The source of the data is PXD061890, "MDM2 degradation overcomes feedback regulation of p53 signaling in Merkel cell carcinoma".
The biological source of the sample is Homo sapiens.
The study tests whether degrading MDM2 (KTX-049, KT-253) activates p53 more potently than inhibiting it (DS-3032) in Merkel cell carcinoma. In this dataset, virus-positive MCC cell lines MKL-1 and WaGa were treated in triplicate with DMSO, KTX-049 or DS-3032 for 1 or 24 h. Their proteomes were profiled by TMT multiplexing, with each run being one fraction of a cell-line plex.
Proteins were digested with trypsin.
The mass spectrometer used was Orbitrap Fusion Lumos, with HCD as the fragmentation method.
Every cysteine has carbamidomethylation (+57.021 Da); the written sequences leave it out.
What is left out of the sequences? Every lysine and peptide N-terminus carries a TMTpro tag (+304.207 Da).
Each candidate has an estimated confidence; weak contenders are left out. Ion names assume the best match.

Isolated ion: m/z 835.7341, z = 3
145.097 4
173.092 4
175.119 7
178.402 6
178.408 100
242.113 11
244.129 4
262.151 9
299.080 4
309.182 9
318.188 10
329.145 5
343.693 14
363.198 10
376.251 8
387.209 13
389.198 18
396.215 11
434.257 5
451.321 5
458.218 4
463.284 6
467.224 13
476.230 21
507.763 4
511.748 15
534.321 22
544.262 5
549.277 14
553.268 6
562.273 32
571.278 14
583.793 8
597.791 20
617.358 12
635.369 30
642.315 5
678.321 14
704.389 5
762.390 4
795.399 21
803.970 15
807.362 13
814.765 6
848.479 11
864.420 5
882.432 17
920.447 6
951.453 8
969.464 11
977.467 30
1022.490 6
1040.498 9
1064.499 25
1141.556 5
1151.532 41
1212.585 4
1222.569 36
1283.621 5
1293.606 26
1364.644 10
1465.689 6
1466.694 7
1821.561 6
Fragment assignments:
175.119	y1+
262.151	y2+
363.198	y3+
549.277	y4+
678.321	y5+
807.362	y6+
920.447	y7+
977.467	y8+
1064.499	y9+
1151.532	y10+
1222.569	y11+
1293.606	y12+
1364.644	y13+
1465.689	y14+
376.251	b1+
463.284	b2+
534.321	b3+
635.369	b4+
795.399	b5+
882.432	b6+
969.464	b7+
1040.498	b8+
1141.556	b9+
1212.585	b10+
1283.621	b11+
617.358	b4-H2O+
864.420	b6-H2O+
951.453	b7-H2O+
1022.490	b8-H2O+
145.097	int(AT-CO)
173.092	int(AT)
244.129	int(ATA)
1466.694	y14+ isotope
Likeliest peptide: ASATCSSATAAASSGLEEWTSR
Match probability: 99%
Mods: only the fixed ones
Chemical formula: C96[13C]7H166N28[15N]2O40S
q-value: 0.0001
From protein: OTU domain-containing protein 5 (OTUD5, Q96G74)
Precursor neutral mass: 2504.180 Da
Order not fixed by the main ion series: none